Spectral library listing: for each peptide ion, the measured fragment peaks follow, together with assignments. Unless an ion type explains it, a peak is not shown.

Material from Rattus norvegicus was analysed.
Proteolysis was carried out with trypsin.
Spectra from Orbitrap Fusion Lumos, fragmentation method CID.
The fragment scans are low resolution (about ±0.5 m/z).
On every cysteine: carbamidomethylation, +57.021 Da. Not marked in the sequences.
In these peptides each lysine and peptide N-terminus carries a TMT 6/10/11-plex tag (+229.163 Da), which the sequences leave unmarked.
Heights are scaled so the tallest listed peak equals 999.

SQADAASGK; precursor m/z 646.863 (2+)
317.2 77 b1
376.2 53 y1
417.2 24 a2
433.3 122 y2
445.2 133 b2
488.4 43 a3
516.2 97 b3
520.3 244 y3
521.4 19 y3 iso1
591.4 170 y4
613.3 17 b4-H2O
631.3 999 b4
632.3 62 b4 iso1
638.0 552 precursor-H2O^2
662.4 893 y5
663.4 47 y5 iso1
702.4 140 b5
759.4 34 y6-H2O
760.3 16 y6-H2O iso1
773.4 193 b6
777.4 172 y6
778.3 16 y6 iso1
842.4 24 b7-H2O
848.4 169 y7
860.4 86 b7
917.5 32 b8
959.5 38 y8-NH3
976.5 100 y8
ID confidence: very strong

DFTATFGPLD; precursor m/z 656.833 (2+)
344.2 273 y3
401.2 487 y4
548.2 556 y5
593.2 71 b3
647.9 668 precursor-H2O^2
649.3 163 y6
664.3 191 b4
765.3 716 b5
894.4 60 b6-H2O
912.5 999 b6
913.5 66 b6 iso1
969.5 609 b7
970.5 94 b7 iso1
ID confidence: very strong

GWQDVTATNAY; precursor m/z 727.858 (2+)
451.1 157 y4-NH3
468.2 193 y4
539.2 190 y5
623.3 217 y6-NH3
640.3 496 y6
716.4 142 b4
718.9 999 precursor-H2O^2
815.4 910 b5
916.5 485 b6
987.5 787 b7
1088.5 445 b8
ID confidence: very strong